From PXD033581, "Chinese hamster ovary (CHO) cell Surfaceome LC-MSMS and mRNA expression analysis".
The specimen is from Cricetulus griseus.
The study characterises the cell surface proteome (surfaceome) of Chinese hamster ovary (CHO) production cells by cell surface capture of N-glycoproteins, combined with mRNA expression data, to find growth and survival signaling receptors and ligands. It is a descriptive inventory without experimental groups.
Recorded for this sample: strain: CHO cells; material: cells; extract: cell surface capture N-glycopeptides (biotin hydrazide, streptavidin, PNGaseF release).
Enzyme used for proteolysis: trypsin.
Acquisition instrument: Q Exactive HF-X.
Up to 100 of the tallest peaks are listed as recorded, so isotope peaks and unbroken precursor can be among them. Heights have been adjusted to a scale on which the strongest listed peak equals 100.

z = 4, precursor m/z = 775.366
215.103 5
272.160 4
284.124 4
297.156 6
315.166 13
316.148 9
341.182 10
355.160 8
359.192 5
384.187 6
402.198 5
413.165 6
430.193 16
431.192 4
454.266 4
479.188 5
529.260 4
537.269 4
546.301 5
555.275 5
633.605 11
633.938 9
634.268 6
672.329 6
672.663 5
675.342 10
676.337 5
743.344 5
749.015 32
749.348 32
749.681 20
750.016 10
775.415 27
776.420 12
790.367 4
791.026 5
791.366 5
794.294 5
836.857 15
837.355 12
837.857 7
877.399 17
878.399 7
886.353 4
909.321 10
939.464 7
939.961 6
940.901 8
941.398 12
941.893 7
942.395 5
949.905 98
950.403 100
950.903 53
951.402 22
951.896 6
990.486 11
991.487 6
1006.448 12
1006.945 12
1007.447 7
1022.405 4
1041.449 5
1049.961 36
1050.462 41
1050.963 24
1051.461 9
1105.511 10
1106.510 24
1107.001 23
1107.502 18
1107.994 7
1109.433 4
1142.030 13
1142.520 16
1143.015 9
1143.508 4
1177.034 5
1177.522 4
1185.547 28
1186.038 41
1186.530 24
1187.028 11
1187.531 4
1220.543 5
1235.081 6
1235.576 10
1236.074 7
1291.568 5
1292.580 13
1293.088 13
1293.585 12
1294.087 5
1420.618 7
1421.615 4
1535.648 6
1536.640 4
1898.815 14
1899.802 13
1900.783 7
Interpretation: TVNSLN(deam)VSAISIPEHDEADDISDENREK
How sure: 0.90
PTMs: deamidation on N6; Formula: C127H204N36O54; Matched intensity: 66%; Bond coverage: 21 of 27; Protein's organism: Cricetulus griseus; Observed mass: 3097.435 Da
Labelled peaks:
* 215.103 = int N(deam)V
* 272.160 = int SAI
* 297.156 = b3-H2O
* 315.166 = b3
* 316.148 = int SLN(deam)
* 359.192 = int SAIS
* 384.187 = b4-H2O
* 402.198 = b4
* 430.193 = y7-H2O^2
* 479.188 = int PEHD
* 546.301 = y4
* 633.605 = y16^3
* 633.938 = y16^3 13C
* 634.268 = y16^3 13C2
* 675.342 = y5
* 790.367 = y6
* 836.857 = y14^2
* 837.355 = y14^2 13C
* 837.857 = y14^2 13C2
* 877.399 = y7
* 878.399 = y7 13C
* 940.901 = y16-H2O^2
* 941.398 = y16-NH3^2
* 941.893 = y16-NH3^2 13C
* 942.395 = y16-NH3^2 13C2
* 949.905 = y16^2
* 950.403 = y16^2 13C
* 950.903 = y16^2 13C2
* 951.402 = y16^2 13C3
* 990.486 = y8
* 991.487 = y8 13C
* 1006.448 = y17^2
* 1006.945 = y17^2 13C
* 1007.447 = y17^2 13C2
* 1049.961 = y18^2
* 1050.462 = y18^2 13C
* 1050.963 = y18^2 13C2
* 1051.461 = y18^2 13C3
* 1105.511 = y9
* 1106.510 = y19^2
* 1142.030 = y20^2
* 1177.034 = y21-NH3^2
* 1185.547 = y21^2
* 1220.543 = y10
* 1235.081 = y22^2
* 1235.576 = y22^2 13C
* 1236.074 = y22^2 13C2
* 1291.568 = y11
* 1292.580 = y23^2
* 1293.088 = y23^2 13C
* 1293.585 = y23^2 13C2
* 1294.087 = y23^2 13C3
* 1420.618 = y12
* 1421.615 = y12 13C
* 1535.648 = y13
* 1536.640 = y13 13C
* 1898.815 = y16
* 1899.802 = y16 13C